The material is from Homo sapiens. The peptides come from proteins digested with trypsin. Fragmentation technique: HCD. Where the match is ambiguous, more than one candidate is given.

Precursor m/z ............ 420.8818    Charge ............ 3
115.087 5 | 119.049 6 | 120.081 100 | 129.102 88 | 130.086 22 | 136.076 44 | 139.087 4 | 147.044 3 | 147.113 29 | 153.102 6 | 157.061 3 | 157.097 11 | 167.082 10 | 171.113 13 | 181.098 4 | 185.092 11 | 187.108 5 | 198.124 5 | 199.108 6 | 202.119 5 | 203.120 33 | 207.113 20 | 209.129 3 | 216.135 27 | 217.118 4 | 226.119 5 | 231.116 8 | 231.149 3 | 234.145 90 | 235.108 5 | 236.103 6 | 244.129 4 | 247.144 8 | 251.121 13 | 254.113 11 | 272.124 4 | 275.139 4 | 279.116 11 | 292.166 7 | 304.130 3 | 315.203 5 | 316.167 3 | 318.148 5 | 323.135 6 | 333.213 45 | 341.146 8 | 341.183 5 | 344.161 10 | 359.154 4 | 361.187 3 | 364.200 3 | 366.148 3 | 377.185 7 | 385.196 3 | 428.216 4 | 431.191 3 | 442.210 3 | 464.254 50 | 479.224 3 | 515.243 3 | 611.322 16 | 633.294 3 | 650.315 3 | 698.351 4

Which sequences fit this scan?
YKPSSSFMVSK
Confidence: almost certain
Alternatives: nothing close

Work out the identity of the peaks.
F immonium at 120.081, y(1)-H2O+ at 129.102, y(1)-NH3+ at 130.086, Y immonium at 136.076, y(1)+ at 147.113, int. PS-CO at 157.097, int. PS-H2O at 167.082, int. PS at 185.092, int. VS at 187.108, int. MV-CO at 203.120, int. SF-CO at 207.113, y(2)-H2O+ at 216.135, y(2)-NH3+ at 217.118, int. MV at 231.116, y(2)+ at 234.145, int. SF at 235.108, int. FM-CO at 251.121, int. PSS-H2O at 254.113, int. PSS at 272.124, b(2)-NH3+ at 275.139, int. FM at 279.116, b(2)+ at 292.166, y(3)-H2O+ at 315.203, int. MVS at 318.148, y(3)+ at 333.213, int. PSSS at 359.154, int. SFM at 366.148, y(4)+ at 464.254, y(5)+ at 611.322, b(6)-NH3+ at 633.294, b(6)+ at 650.315, y(6)+ at 698.351

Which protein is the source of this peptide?
Cysteine-rich secretory protein LCCL domain-containing 2 (CRISPLD2, Q9H0B8), residues 373 to 383.

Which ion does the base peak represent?
Ion F immonium is the peak at m/z 120.081: the immonium ion of phenylalanine.

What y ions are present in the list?
y1, y2, y3, y4, y5 and y6.